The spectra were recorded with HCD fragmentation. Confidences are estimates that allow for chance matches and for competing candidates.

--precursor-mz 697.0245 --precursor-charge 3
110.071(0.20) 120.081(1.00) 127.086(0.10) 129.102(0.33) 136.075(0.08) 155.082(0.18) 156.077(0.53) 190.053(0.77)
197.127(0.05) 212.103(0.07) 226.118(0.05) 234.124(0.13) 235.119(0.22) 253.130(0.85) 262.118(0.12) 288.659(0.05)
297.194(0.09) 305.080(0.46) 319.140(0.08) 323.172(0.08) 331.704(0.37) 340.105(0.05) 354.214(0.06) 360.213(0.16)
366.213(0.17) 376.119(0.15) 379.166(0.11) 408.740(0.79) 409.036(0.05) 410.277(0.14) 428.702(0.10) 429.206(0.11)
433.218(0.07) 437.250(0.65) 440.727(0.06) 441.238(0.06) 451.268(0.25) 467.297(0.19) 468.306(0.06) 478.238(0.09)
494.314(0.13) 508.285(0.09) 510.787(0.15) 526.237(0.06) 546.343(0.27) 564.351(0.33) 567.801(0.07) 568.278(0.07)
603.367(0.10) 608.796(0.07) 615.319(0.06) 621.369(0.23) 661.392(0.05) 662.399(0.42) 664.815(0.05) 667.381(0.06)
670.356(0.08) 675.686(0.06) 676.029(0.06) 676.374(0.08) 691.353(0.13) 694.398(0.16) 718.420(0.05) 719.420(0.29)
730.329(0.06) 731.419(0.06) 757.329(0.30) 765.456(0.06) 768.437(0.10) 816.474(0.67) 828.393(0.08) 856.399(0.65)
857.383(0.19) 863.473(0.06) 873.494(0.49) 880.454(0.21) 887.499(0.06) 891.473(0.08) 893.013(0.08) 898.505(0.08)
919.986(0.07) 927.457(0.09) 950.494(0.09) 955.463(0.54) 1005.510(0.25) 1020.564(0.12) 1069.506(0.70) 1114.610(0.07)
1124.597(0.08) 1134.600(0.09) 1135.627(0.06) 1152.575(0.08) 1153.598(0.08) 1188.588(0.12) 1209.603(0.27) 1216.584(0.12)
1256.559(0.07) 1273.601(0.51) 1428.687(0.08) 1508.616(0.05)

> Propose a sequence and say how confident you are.
1) [Acetyl]-M[Oxidation]DAPRQVVNFGPGPAKLPH	high, 99%

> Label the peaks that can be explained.
110.07: immonium H, 120.08: immonium F, 127.09: int GP-CO, 155.08: int GP, 156.08: y(1), 190.05: b(1), 212.10: int GPG, 226.12: int GPA, 234.12: int NF-CO, 235.12: y(2)-H2O, 253.13: y(2), 262.12: int NF, 297.19: int PAK, 305.08: b(2), 319.14: int NFG, 323.17: int PGPA, 331.70: y(6)²⁺, 354.21: int GPAK, 360.21: y(7)²⁺, 366.21: y(3), 376.12: b(3), 379.17: b(6)²⁺, 408.74: y(8)²⁺, 410.28: int PAKL, 428.70: b(7)²⁺, 437.25: y(9)²⁺, 451.27: int PGPAK, 478.24: b(8)²⁺, 494.31: y(4), 510.79: y(10)²⁺, 564.35: int PGPAKL, 567.80: y(11)²⁺, 608.80: b(10)²⁺, 662.40: y(6), 691.35: precursor-NH3³⁺, 694.40: int PRQVVN, 719.42: y(7), 757.33: b(6), 816.47: y(8), 856.40: b(7), 873.49: y(9), 891.47: b(8)-CH4SO, 955.46: b(8), 1005.51: b(9)-CH4SO, 1020.56: y(10), 1069.51: b(9), 1134.60: y(11), 1152.58: b(10)-CH4SO, 1188.59: a(10), 1209.60: b(11)-CH4SO, 1216.58: b(10), 1273.60: b(11)

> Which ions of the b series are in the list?
b1, b2, b3, b6, b7, b8, b9, b10 and b11.

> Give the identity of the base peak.
Ion immonium F is the peak at m/z 120.081: the immonium ion of phenylalanine.

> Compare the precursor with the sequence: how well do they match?
The calculated m/z is 697.0264, so the error is -2.8 ppm.